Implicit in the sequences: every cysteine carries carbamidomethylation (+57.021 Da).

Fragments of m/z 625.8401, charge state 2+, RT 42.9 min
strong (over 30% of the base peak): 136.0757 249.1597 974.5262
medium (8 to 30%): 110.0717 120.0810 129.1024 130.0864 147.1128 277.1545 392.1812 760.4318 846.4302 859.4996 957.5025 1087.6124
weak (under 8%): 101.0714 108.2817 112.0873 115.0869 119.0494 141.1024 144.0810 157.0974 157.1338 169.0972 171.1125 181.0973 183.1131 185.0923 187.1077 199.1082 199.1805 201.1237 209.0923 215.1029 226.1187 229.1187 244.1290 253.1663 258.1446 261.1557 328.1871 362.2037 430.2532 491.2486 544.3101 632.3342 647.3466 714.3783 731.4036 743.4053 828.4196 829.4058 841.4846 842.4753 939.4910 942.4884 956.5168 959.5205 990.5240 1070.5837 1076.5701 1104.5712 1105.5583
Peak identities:
112.0873,immonium R-NH3
129.1024,y1-H2O
130.0864,y1-NH3
136.0757,immonium Y
147.1128,y1
187.1077,int(DV-CO)
201.1237,int(LD-CO)
215.1029,int(DV)
229.1187,int(LD)
244.1290,y2-NH3
249.1597,a2
261.1557,y2
277.1545,b2
328.1871,int(LDV)
362.2037,y3
392.1812,b3
430.2532,y7²⁺
491.2486,b4
544.3101,y9²⁺
647.3466,y5
743.4053,b6-NH3
760.4318,b6
841.4846,y7-H2O
842.4753,y7-NH3
859.4996,y7
956.5168,y8-H2O
957.5025,y8-NH3
974.5262,y8
990.5240,b8
1070.5837,y9-NH3
1076.5701,a9
1087.6124,y9
1104.5712,b9
Peptide: YLDVIRETNK, high, 99%
Modified residues: none
Calculated monoisotopic mass: 1249.6667 Da
Mass error: -0.8 ppm
Explained intensity: 78%
Cleavages seen: 9 of 9
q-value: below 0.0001
Neutral mass: 1249.666 Da
Stretches of unproven order: none

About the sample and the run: Sample species: Mus musculus. Conditions of this sample: fraction: SAX fraction pH 11. The enzyme used for digestion was trypsin. Fragmentation used: HCD.